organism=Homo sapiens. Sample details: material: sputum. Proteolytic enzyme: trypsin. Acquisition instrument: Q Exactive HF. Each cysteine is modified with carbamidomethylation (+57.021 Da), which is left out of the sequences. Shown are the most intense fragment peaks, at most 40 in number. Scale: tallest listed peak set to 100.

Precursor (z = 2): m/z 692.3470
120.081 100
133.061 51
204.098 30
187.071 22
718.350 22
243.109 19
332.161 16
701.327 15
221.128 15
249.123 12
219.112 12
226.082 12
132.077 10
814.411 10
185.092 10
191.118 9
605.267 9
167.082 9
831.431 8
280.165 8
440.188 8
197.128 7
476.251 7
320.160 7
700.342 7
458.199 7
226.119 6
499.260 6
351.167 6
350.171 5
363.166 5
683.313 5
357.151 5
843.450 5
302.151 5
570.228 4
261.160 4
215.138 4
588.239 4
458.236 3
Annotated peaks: 133.061 = y1 +N, 204.098 = y2 +A, 351.167 = y3 +F, 243.109 = b2 +NQ, 357.151 = b3 +N, 458.199 = b4 +T, 605.267 = b5 +F, 718.350 = b6 +L, 831.431 = b7 +L, 187.071 = y2-NH3, 226.082 = b2-NH3, 440.188 = b4-H2O, 588.239 = b5-NH3, 700.342 = b6-H2O, 701.327 = b6-NH3, 814.411 = b7-NH3, 191.118 = internal FA-CO, 197.128 = internal LT-H2O, 215.138 = internal LT, 219.112 = internal FA, 221.128 = internal TF-CO, 249.123 = internal TF, 261.160 = internal FL, 302.151 = internal TFA-H2O, 320.160 = internal TFA, 332.161 = internal TTF-H2O, 350.171 = internal TTF, 363.166 = internal NTF, 476.251 = internal NTFL, 120.081 = imm(F)
Peptide matches: {"NQNTFLLTTFAN": "99%"}
Modifications: none | Calculated mass: 1382.6830 Da | Precursor error: -2.6 ppm | Bonds covered: 9 of 11 | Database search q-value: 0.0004 | Protein: Non-secretory ribonuclease (RNASE2, P10153) | Position in protein: 66-77 | Precursor neutral mass: 1382.679 Da | Specificity: one end was not made by the enzyme